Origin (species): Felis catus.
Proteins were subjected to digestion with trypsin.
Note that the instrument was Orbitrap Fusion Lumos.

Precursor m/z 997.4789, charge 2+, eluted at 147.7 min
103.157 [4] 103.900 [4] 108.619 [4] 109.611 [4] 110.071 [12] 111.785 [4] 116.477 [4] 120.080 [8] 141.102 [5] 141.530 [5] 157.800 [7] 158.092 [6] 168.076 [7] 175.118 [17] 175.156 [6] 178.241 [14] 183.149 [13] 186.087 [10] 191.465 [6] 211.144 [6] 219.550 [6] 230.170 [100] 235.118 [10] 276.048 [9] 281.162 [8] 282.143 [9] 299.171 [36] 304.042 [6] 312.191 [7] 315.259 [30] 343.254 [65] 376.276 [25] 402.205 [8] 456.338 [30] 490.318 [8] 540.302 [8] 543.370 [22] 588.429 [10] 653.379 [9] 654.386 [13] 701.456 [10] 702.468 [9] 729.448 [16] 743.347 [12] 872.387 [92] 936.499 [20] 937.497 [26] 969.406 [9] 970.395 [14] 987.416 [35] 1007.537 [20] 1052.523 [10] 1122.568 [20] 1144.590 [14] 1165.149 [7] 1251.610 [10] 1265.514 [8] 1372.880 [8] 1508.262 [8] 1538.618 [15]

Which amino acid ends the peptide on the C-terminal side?
R (arginine).

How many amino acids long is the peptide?
Peptide length = 14 residues.

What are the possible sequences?
(tmt)-LISWYDN(deam)EFGYSNR, probability 0.99

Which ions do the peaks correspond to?
whole tag	230.170
y(7)	872.387
b(1)	343.254
y(8)	987.416
b(2)	456.338
a(1)	315.259
b(3)	543.370
b(7)	1122.568
b(6)	1007.537
y(1)	175.118
b(4)	729.448
y(12)	1538.618
y(8)-NH3	970.395
y(6)	743.347
a(4)	701.456
b(8)	1251.610
y(8)-H2O	969.406
y(10)	1265.514
immonium F	120.080
y(1)-NH3	158.092